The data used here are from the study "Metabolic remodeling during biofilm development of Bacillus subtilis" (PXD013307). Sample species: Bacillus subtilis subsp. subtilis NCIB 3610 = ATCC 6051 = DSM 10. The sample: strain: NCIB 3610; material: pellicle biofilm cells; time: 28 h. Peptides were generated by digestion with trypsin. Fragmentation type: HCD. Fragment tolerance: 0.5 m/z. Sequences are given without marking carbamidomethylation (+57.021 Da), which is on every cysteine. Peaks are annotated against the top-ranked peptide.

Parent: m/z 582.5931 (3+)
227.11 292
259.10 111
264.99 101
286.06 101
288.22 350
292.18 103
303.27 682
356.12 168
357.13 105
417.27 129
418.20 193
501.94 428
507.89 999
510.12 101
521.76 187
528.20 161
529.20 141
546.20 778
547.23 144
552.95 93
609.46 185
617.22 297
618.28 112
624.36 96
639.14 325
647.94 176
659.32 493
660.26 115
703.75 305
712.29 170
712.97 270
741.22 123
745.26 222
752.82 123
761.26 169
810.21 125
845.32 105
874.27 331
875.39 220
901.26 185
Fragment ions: [(303.27, "y2 +QR"), (418.20, "y3 +D"), (546.20, "y4 +Q"), (659.32, "y5 +L"), (845.32, "y6 +W"), (528.20, "b5"), (741.22, "b7 +VN"), (901.26, "b8 +C"), (547.23, "y4 isotope")]
Sequence: SDSHTVNCWLQDQR
Probability correct: 0.99
Modifications: only the fixed ones; Calculated mass: 1744.7587 Da; Precursor error: -0.7 ppm; Cleavages seen: 7 of 13; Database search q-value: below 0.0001; Precursor neutral mass: 1744.757 Da